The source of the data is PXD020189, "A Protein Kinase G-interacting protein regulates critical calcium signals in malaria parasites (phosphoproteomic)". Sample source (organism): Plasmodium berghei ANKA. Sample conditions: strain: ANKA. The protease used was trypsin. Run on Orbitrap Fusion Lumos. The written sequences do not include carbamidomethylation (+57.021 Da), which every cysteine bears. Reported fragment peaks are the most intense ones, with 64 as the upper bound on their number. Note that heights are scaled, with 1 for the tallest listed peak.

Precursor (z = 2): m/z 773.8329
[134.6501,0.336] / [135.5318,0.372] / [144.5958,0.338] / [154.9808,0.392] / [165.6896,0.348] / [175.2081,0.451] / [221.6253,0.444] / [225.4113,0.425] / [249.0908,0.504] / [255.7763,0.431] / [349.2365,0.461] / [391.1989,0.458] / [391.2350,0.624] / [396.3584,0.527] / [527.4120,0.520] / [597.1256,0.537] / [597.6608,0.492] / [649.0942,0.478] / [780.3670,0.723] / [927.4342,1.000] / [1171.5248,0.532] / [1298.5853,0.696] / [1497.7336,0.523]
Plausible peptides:
#1 M(ox)TQNEFNQFESR (confidence 90%)
Monoisotopic mass: 1545.6518 Da | Protein: Suppressor of forked domain-containing protein (PBANKA_1241300, A0A509AV82) | Taxon: Plasmodium berghei
Peak labels:
b2	249.0908
y3	391.1989
y6	780.3670
y7	927.4342
y10	1298.5853